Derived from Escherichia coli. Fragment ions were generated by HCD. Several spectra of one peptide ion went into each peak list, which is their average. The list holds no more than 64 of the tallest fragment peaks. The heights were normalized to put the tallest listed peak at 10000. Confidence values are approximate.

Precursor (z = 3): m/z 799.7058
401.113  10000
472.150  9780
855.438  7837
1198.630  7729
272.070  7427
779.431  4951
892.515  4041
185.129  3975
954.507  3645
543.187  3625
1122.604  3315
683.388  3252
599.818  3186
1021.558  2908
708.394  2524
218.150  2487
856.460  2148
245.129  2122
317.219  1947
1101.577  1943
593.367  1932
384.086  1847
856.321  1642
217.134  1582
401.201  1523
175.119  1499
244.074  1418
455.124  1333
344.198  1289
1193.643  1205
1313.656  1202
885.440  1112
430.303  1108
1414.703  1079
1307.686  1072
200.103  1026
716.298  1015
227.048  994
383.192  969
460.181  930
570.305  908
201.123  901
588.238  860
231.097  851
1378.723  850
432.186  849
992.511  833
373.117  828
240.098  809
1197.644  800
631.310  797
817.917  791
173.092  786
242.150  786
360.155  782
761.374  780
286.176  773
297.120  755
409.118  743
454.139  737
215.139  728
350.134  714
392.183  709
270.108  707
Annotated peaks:
218.15: y2
317.22: y3
430.30: y4
593.37: y5
708.39: y6
779.43: y7
892.52: y8
1021.56: y9
1122.60: y10
1193.64: y11
1307.69: y12
1378.72: y13
272.07: b2
401.11: b3
472.15: b4
543.19: b5
856.32: b8
201.12: y2-NH3
384.09: b3-NH3
454.14: b4-H2O
455.12: b4-NH3
244.07: a2
373.12: a3
173.09: internal-AT
185.13: internal-LA
200.10: internal-AQ
231.10: internal-TE
350.13: internal-ADY
392.18: internal-DYL
Call: C(+39.99)QEAAQQGYANATELADYLVAK
Certainty: near certain, 99%
Theoretical neutral mass: 2396.0954 Da
Protein: Argininosuccinate lyase (argH, P11447)
Position in protein: 356-377
Taxon: Escherichia coli
Order not fixed by the main ion series: C1-Q2, Q6-G8, A21-K22